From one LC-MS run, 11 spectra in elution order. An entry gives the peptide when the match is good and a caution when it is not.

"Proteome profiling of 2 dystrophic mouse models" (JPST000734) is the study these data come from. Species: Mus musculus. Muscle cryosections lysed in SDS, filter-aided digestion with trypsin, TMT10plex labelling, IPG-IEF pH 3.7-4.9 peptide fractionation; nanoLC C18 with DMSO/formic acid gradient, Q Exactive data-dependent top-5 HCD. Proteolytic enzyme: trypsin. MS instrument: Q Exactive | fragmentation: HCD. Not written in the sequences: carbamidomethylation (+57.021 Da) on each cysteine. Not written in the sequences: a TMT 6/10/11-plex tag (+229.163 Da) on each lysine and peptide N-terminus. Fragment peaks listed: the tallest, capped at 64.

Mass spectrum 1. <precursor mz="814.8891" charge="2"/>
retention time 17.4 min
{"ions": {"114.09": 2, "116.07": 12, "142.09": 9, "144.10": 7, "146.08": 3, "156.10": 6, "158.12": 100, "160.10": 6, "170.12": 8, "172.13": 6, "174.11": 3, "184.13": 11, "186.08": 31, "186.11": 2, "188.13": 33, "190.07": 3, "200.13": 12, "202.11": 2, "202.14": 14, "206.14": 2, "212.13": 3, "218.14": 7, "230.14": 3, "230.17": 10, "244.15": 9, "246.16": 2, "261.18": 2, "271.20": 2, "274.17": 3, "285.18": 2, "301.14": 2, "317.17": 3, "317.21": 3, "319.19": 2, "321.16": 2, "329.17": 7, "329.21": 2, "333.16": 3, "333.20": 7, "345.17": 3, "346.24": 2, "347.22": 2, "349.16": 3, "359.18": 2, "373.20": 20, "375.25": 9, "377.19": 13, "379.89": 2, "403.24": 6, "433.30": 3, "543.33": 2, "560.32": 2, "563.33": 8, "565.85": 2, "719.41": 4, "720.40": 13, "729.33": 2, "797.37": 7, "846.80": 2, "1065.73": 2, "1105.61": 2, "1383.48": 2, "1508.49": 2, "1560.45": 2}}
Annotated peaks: none
Likeliest peptide: not identified

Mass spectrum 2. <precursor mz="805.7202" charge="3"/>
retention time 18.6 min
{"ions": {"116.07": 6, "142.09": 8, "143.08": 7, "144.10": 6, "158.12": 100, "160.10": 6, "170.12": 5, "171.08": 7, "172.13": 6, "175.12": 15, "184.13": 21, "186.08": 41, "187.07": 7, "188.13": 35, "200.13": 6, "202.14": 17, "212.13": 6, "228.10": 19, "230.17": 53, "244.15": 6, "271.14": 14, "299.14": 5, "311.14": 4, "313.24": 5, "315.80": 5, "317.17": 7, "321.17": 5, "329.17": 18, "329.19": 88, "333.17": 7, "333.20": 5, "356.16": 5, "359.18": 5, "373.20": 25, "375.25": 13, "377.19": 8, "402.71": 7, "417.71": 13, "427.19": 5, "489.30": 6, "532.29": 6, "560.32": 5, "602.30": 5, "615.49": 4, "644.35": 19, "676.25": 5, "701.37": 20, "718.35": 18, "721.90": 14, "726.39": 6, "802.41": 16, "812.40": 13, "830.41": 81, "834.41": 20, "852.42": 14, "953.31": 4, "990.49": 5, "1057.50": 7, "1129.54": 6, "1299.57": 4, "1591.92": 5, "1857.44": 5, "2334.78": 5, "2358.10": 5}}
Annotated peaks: none
Likeliest peptide: not identified

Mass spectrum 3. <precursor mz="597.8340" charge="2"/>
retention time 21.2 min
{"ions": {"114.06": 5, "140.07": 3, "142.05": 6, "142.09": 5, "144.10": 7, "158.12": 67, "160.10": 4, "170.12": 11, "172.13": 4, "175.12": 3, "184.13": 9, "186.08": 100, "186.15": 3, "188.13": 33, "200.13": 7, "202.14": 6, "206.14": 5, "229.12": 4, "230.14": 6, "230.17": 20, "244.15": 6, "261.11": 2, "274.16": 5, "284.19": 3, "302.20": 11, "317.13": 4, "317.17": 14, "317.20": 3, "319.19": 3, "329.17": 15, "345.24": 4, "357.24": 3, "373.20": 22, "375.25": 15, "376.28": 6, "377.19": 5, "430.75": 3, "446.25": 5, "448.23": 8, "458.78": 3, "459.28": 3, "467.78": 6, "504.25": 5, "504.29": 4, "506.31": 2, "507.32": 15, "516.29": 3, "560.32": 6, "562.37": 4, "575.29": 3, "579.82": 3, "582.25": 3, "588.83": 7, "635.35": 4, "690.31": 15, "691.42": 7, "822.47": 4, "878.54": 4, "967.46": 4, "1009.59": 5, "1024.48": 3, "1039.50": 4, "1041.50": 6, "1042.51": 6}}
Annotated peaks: none
Likeliest peptide: unassigned

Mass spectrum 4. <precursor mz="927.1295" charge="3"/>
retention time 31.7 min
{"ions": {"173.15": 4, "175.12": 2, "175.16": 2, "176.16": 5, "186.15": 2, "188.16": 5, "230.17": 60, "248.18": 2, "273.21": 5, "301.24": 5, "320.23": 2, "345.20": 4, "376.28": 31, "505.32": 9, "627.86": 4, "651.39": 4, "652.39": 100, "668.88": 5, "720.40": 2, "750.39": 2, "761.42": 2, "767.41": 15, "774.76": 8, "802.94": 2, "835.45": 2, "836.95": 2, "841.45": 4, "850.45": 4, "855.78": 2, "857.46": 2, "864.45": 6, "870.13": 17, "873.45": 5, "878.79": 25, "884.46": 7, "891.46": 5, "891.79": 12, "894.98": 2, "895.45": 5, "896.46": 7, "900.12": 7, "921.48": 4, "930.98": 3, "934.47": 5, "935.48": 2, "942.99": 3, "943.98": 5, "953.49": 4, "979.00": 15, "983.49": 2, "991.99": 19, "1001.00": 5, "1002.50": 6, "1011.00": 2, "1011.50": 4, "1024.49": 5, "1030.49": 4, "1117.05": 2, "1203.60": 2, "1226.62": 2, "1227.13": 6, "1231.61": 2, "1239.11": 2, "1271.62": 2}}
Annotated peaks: none
Likeliest peptide: unassigned

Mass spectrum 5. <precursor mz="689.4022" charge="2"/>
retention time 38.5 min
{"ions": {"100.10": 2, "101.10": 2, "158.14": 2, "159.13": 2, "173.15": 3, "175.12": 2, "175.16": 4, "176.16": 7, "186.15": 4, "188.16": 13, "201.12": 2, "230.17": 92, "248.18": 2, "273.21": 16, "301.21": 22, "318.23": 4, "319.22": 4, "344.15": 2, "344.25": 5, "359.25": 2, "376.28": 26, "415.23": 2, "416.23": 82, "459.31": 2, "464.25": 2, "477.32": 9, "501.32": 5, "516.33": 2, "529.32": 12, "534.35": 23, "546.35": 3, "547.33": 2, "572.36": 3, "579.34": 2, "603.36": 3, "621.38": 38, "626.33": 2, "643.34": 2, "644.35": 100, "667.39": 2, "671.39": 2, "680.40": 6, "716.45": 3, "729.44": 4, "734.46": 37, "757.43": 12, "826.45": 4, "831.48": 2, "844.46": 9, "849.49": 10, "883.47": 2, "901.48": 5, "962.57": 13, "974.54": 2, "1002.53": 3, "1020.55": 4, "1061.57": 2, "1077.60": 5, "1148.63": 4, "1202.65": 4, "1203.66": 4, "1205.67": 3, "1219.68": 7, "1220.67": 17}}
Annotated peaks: 376.28: y1 +K | 477.32: y2 +T | 534.35: y3 +G | 621.38: y4 +S | 734.46: y5 +I | 849.49: y6 +D | 962.57: y7 +L | 1077.60: y8 +D | 301.21: b1 +A | 416.23: b2 +D | 529.32: b3 +L | 644.35: b4 +D | 757.43: b5 +I | 844.46: b6 +S | 901.48: b7 +G | 1002.53: b8 +T | 359.25: y1-NH3 | 459.31: y2-H2O | 516.33: y3-H2O | 603.36: y4-H2O | 716.45: y5-H2O | 831.48: y6-H2O | 626.33: b4-H2O | 826.45: b6-H2O | 883.47: b7-H2O | 273.21: a1 | 501.32: a3 | 729.44: a5 | 974.54: a8 | 680.40: p-H2O(2+) | 201.12: internal IS | 344.15: internal DLD | 230.17: intact tag
Likeliest peptide: ADLDISGTK
Estimated probability: 0.99
Alternative assignments: nothing close
Molecular formula: C54[13C]8H106N12[15N]2O20; Explained intensity: 82%; Protein's organism: Mus musculus

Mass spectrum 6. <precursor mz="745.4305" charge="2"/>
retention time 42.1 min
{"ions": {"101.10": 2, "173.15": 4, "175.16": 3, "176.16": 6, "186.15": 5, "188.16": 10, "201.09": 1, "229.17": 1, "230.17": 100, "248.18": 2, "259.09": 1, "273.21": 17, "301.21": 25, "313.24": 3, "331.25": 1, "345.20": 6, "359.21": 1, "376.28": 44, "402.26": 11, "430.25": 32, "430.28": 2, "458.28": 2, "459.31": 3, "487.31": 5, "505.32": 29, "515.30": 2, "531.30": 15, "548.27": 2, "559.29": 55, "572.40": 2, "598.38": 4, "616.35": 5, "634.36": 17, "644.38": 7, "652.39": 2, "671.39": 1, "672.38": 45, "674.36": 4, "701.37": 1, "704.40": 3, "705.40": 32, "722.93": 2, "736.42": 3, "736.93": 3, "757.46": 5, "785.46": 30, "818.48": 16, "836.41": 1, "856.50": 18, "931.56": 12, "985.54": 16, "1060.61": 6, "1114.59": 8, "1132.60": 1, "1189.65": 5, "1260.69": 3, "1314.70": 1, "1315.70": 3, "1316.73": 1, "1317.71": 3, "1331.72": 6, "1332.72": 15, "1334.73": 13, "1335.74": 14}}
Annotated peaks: 376.28: y1 +K | 505.32: y2 +E | 634.36: y3 +E | 705.40: y4 +A | 818.48: y5 +L | 931.56: y6 +L | 1060.61: y7 +E | 1189.65: y8 +E | 301.21: b1 +A | 430.25: b2 +E | 559.29: b3 +E | 672.38: b4 +L | 785.46: b5 +L | 856.50: b6 +A | 985.54: b7 +E | 1114.59: b8 +E | 487.31: y2-H2O | 616.35: y3-H2O | 273.21: a1 | 402.26: a2 | 531.30: a3 | 644.38: a4 | 757.46: a5 | 736.42: p-H2O(2+) | 201.09: internal AE | 259.09: internal EE | 230.17: intact tag | 736.93: p-H2O(2+) iso1
Likeliest peptide: AEELLAEEK
Estimated probability: 0.99
Alternative assignments: nothing close
Molecular formula: C60[13C]8H114N12[15N]2O22; Explained intensity: 81%; Protein's organism: Mus musculus

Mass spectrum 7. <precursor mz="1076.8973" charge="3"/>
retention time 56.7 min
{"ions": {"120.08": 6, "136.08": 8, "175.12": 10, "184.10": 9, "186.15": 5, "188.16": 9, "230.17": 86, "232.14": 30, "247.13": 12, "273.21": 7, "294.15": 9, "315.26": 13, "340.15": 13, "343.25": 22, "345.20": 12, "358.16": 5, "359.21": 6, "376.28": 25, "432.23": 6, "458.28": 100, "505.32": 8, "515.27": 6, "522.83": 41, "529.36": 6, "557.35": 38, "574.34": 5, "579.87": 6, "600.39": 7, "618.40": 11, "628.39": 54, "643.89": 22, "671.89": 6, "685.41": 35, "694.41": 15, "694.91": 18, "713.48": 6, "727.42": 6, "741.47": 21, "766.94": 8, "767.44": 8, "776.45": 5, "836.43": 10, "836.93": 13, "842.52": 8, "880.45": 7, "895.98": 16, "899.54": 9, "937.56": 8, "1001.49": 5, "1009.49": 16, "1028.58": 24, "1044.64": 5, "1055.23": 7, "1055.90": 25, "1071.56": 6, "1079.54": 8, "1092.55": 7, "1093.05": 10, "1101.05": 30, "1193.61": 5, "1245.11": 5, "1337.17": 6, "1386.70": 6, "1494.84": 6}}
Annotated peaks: 175.12: y1 +R | 232.14: y2 +G | 880.45: y8 | 1009.49: y9 +E | 1101.05: y20(2+) | 343.25: b1 +L | 458.28: b2 +D | 557.35: b3 +V | 628.39: b4 +A | 741.47: b5 +I | 842.52: b6 +T | 899.54: b7 +G | 1028.58: b8 +E | 1092.55: y20-NH3(2+) | 315.26: a1 | 529.36: a3 | 600.39: a4 | 713.48: a5 | 120.08: imm(F) | 230.17: intact tag | 1093.05: y20-NH3(2+) iso1
Likeliest peptide: LDVAITGEPPPTATWLRGDEVFTATEGR
Estimated probability: 0.90
Alternative assignments: nothing close
Molecular formula: C141[13C]4H227N36[15N]O46; Explained intensity: 53%; Protein's organism: Mus musculus

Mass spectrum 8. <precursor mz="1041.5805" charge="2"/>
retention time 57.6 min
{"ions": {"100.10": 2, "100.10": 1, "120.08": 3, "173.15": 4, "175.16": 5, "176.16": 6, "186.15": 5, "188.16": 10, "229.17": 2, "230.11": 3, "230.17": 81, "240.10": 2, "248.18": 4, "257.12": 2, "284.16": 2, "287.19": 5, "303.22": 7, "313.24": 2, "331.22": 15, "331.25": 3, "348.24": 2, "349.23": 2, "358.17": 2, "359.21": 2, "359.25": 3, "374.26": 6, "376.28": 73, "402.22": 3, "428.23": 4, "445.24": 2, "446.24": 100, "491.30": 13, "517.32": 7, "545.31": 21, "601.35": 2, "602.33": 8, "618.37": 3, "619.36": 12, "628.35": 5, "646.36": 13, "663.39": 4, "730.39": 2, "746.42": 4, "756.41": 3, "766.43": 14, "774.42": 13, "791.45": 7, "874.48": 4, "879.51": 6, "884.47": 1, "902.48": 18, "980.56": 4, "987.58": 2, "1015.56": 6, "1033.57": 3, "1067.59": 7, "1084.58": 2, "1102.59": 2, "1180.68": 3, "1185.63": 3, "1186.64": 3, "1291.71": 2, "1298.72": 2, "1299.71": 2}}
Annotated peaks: 376.28: y1 +K | 491.30: y2 +D | 619.36: y3 +Q | 766.43: y4 +F | 879.51: y5 +L | 980.56: y6 +T | 1067.59: y7 +S | 1180.68: y8 +L | 331.22: b1 +T | 446.24: b2 +D | 545.31: b3 +V | 646.36: b4 +T | 774.42: b5 +Q | 902.48: b6 +Q | 1015.56: b7 +L | 1102.59: b8 +S | 359.25: y1-NH3 | 601.35: y3-H2O | 602.33: y3-NH3 | 1291.71: y9-NH3 | 428.23: b2-H2O | 628.35: b4-H2O | 756.41: b5-H2O | 884.47: b6-H2O | 1084.58: b8-H2O | 1185.63: b9-H2O | 1298.72: b10-H2O | 303.22: a1 | 517.32: a3 | 618.37: a4 | 746.42: a5 | 874.48: a6 | 230.11: internal TQ | 257.12: internal QQ | 358.17: internal TQQ | 120.08: imm(F) | 230.17: intact tag | 1186.64: b9-H2O iso1 | 1299.71: b10-H2O iso1
Likeliest peptide: TDVTQQLSTLFQDK
Estimated probability: 0.99
Alternative assignments: nothing close
Molecular formula: C86[13C]8H154N20[15N]2O30; Explained intensity: 84%; Protein's organism: Mus musculus

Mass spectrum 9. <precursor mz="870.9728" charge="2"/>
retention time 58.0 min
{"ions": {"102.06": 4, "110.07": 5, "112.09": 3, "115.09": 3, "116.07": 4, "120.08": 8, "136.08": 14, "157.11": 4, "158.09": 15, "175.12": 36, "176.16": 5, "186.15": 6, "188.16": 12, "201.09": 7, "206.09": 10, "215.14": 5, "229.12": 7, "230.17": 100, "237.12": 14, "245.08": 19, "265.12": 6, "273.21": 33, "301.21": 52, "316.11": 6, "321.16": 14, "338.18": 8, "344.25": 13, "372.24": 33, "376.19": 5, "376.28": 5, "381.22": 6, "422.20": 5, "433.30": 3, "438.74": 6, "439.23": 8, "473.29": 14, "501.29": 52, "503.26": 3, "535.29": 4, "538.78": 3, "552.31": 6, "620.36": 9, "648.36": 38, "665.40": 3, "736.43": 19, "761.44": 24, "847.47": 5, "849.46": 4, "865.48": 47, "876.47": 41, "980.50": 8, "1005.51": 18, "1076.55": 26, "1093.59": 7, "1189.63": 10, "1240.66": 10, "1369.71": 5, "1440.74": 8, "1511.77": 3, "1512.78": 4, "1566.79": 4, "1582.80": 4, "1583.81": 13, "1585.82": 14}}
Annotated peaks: 175.12: y1 +R | 338.18: y2 +Y | 439.23: y3 +T | 552.31: y4 +L | 665.40: y5 +L | 736.43: y6 +A | 865.48: y7 +E | 980.50: y8 +D | 1093.59: y9 +L | 1240.66: y10 +F | 1369.71: y11 +E | 1440.74: y12 +A | 301.21: b1 +A | 372.24: b2 +A | 501.29: b3 +E | 648.36: b4 +F | 761.44: b5 +L | 876.47: b6 +D | 1005.51: b7 +E | 1076.55: b8 +A | 1189.63: b9 +L | 157.11: y1-H2O | 158.09: y1-NH3 | 321.16: y2-NH3 | 422.20: y3-NH3 | 535.29: y4-NH3 | 847.47: y7-H2O | 273.21: a1 | 344.25: a2 | 473.29: a3 | 620.36: a4 | 201.09: internal AE | 215.14: internal LT | 229.12: internal LD | 237.12: internal TY-CO | 245.08: internal DE | 265.12: internal TY | 316.11: internal DEA | 376.19: internal FLD | 102.06: imm(E) | 112.09: imm(R-NH3) | 120.08: imm(F) | 136.08: imm(Y) | 230.17: intact tag
Likeliest peptide: AAEFLDEALLTYR
Estimated probability: 0.99
Alternative assignments: nothing close
Molecular formula: C77[13C]4H126N17[15N]O24; Explained intensity: 87%; Protein's organism: Mus musculus

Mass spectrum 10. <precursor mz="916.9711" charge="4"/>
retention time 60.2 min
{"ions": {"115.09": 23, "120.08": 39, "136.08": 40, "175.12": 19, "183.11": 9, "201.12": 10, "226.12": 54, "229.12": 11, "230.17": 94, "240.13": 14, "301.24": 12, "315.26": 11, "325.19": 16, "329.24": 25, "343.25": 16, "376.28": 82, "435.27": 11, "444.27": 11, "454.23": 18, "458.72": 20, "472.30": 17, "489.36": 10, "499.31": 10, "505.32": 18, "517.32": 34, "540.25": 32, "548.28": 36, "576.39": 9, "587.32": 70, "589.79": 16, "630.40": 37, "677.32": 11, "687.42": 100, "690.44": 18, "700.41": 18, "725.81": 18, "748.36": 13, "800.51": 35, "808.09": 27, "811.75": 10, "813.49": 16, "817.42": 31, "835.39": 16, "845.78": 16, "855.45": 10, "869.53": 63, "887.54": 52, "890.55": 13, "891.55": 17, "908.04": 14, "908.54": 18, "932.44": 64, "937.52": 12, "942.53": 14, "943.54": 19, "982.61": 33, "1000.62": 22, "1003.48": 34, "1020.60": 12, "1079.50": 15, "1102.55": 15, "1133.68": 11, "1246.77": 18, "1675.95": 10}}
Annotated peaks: none
Likeliest peptide: none found
Several fragments fit a peptide of similar m/z: LEDILESINSIK, charge 2, m/z 916.54; its peaks: 376.28: y1 | 472.30: b2 | 489.36: y2 | 576.39: y3 | 587.32: b3 | 690.44: y4 | 700.41: b4 | 813.49: b5 | 890.55: y6 | 942.53: b6

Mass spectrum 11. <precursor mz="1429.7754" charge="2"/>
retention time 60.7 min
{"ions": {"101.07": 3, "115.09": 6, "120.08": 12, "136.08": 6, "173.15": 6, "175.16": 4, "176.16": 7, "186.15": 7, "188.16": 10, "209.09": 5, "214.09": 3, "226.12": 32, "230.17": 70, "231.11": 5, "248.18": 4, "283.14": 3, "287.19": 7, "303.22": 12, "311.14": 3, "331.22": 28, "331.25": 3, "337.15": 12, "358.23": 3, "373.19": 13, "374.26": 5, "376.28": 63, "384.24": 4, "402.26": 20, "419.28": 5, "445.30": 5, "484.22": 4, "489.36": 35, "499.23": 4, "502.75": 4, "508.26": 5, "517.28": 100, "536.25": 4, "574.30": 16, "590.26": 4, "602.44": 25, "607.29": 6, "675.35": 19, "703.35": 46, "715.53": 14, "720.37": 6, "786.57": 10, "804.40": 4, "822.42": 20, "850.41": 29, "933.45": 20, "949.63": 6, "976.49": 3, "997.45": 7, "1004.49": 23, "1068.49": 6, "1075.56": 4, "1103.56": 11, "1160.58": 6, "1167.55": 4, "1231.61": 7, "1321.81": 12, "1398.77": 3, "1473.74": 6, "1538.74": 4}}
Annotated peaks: 376.28: y1 +K | 489.36: y2 +L | 602.44: y3 +L | 715.53: y4 +L | 786.57: y5 +A | 949.63: y6 +Y | 1321.81: y9 +PQF | 331.22: b1 +T | 402.26: b2 +A | 517.28: b3 +D | 574.30: b4 +G | 703.35: b5 +E | 850.41: b6 +F | 997.45: b7 +M(ox) | 1068.49: b8 +A | 1167.55: b9 +V | 384.24: b2-H2O | 933.45: b7-CH4SO | 1004.49: b8-CH4SO | 1103.56: b9-CH4SO | 1160.58: b10-CH4SO | 1231.61: b11-CH4SO | 1473.74: b13-CH4SO | 303.22: a1 | 374.26: a2 | 675.35: a5 | 822.42: a6 | 226.12: internal PQ | 283.14: internal FY-CO | 311.14: internal FY | 373.19: internal PQF | 536.25: internal PQFY | 607.29: internal PQFYA | 720.37: internal PQFYAL | 101.07: imm(Q) | 120.08: imm(F) | 136.08: imm(Y) | 230.17: intact tag
Likeliest peptide: TADGEFM(ox)AVGAIEPQFYALLLK
Estimated probability: 0.99
Alternative assignments: nothing close
Molecular formula: C127[13C]8H210N26[15N]2O37S; Explained intensity: 84%; Protein's organism: Mus musculus